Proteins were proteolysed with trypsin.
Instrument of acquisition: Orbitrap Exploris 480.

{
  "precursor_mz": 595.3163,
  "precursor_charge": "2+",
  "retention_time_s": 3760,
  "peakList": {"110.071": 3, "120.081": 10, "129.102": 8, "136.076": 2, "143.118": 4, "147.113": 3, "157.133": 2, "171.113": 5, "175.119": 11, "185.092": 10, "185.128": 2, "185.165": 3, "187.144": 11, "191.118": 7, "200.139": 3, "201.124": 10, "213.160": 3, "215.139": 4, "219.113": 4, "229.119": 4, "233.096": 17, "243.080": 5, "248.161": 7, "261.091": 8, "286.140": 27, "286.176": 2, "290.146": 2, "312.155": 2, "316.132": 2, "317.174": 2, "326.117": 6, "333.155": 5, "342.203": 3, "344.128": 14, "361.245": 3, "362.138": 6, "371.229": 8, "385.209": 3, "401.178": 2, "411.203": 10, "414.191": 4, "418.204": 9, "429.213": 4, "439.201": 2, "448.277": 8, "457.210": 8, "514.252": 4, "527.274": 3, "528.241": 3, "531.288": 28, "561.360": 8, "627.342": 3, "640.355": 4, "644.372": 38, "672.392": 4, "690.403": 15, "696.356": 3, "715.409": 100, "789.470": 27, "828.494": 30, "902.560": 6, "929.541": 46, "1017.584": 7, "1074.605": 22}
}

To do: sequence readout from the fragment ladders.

From precursor m/z 595.3163 and charge 2+, the neutral mass comes to 1188.618 Da.

y ions read from the C-terminal end; the starting point is water plus a proton (19.018):
y1 175.119: +156.101 = R
y2 290.146: +115.027 = D
y3 418.204: +128.058 = Q
y4 531.288: +113.084 = L/I
y5 644.372: +113.084 = L/I
y6 715.409: +71.037 = A
y7 828.494: +113.085 = L/I
y8 929.541: +101.047 = T
What remains between the final y ion and the whole peptide (MH+)? 260.08 = possibly E + M

The b series is read from the N-terminus and starts from a proton (1.007):
b2 261.091: +260.084 = possibly E + M
b3 362.138: +101.047 = T

These steps get as far as <260.084>TLALLQDR, leaving the gaps open. Read L as L or I.

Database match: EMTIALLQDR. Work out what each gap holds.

260.084 = EM (calculated 260.083)
Whole peptide: calculated 1188.617 Da, measured 1188.618.

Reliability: very high
Ion assignments: 175.12 (y1+), 290.15 (y2+), 418.20 (y3+), 531.29 (y4+), 644.37 (y5+), 715.41 (y6+), 828.49 (y7+), 929.54 (y8+), 261.09 (b2+), 362.14 (b3+), 401.18 (y3-NH3+), 627.34 (y5-NH3+), 243.08 (b2-H2O+), 344.13 (b3-H2O+), 457.21 (b4-H2O+), 233.10 (a2+), 157.13 (IA-CO internal), 185.13 (IA internal), 187.14 (TI-CO internal), 215.14 (TI internal), 286.18 (TIA internal)